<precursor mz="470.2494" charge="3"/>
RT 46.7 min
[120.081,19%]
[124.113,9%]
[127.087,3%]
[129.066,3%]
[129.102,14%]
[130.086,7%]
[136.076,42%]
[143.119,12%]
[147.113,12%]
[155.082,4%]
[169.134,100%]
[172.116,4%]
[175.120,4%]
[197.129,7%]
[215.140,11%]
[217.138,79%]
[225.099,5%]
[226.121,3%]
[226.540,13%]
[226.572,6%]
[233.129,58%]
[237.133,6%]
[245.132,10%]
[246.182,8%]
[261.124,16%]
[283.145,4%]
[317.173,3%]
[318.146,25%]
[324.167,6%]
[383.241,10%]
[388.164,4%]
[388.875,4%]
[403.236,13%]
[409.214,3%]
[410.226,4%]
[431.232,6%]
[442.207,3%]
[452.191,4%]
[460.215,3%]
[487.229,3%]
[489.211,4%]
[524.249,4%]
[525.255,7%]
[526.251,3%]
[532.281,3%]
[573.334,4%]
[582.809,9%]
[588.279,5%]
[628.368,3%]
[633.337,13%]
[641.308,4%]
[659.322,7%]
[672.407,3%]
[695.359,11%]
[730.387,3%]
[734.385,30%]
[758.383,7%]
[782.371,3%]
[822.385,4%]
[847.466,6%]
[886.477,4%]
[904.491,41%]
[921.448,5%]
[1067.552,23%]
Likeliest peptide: IMPYGITYSHVK
Confidence: 99%
PTMs: none
Elemental formula: C66H101N15O17S
Calculated monoisotopic mass: 1407.7221 Da
Mass error: +3.1 ppm
Matched intensity: 62%
Protein: NADH:ubiquinone oxidoreductase, NADH-binding (51 kD) subunit (Ferpe_0861, H9UBT2)
Position in protein: 97-108
Stretches of unproven order: I1-M2, Y8-S9
Ion assignments:
[120.081,19%] none
[124.113,9%] none
[127.087,3%] none
[129.066,3%] none
[129.102,14%] y1-H2O
[130.086,7%] y1-NH3
[136.076,42%] imm Y
[143.119,12%] none
[147.113,12%] y1
[155.082,4%] none
[169.134,100%] none
[172.116,4%] none
[175.120,4%] none
[197.129,7%] int(IT-H2O)
[215.140,11%] int(IT)
[217.138,79%] a2
[225.099,5%] int(SH)
[226.121,3%] none
[226.540,13%] none
[226.572,6%] none
[233.129,58%] int(PY-CO)
[237.133,6%] none
[245.132,10%] b2
[246.182,8%] y2
[261.124,16%] int(PY)
[283.145,4%] none
[317.173,3%] y5^2+
[318.146,25%] int(PYG)
[324.167,6%] int(SHV)
[383.241,10%] y3
[388.164,4%] int(YSH)
[388.875,4%] y10^3+
[403.236,13%] none
[409.214,3%] none
[410.226,4%] none
[431.232,6%] int(PYGI)
[442.207,3%] none
[452.191,4%] none
[460.215,3%] none
[487.229,3%] int(YSHV)
[489.211,4%] int(TYSH)
[524.249,4%] none
[525.255,7%] none
[526.251,3%] none
[532.281,3%] int(PYGIT)
[573.334,4%] none
[582.809,9%] y10^2+
[588.279,5%] none
[628.368,3%] none
[633.337,13%] y5
[641.308,4%] none
[659.322,7%] none
[672.407,3%] none
[695.359,11%] none
[730.387,3%] none
[734.385,30%] y6
[758.383,7%] none
[782.371,3%] none
[822.385,4%] none
[847.466,6%] y7
[886.477,4%] y8-H2O
[904.491,41%] y8
[921.448,5%] b8-H2O
[1067.552,23%] y9

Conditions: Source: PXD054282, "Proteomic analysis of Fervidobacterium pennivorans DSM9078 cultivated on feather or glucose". Sampled organism(s): Fervidobacterium pennivorans DSM 9078. Experimental condition: strain: DSM 9078; genome: CP003260. Digest: trypsin. Instrument for these spectra: Orbitrap Exploris 480.